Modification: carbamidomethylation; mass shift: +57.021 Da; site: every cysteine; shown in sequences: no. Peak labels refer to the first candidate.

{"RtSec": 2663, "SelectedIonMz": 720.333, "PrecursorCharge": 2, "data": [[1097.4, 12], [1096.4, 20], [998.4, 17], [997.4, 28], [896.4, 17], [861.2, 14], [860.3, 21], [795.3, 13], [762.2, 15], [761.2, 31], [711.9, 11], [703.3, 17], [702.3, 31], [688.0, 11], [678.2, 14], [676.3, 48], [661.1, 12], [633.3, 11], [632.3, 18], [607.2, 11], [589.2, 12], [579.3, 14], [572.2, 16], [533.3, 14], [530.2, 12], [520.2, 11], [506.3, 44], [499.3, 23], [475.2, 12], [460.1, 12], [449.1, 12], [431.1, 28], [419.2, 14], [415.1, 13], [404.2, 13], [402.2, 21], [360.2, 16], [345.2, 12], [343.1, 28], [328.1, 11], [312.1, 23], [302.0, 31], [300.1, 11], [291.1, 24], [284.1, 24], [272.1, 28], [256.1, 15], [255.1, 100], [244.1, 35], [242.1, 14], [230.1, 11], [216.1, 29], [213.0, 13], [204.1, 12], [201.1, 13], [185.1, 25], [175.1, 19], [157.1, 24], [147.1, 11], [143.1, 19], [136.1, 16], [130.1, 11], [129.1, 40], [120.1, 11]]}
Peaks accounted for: -
Possible identities: unidentified

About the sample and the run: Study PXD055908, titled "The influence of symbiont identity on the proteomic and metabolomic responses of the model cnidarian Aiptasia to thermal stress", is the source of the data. Biological source: Exaiptasia diaphana. Sample conditions: material: host tissue fraction (symbionts removed). Protease used: trypsin. Acquisition: HCD on Orbitrap Fusion Lumos. MS2 resolution: low (0.5 m/z tolerance).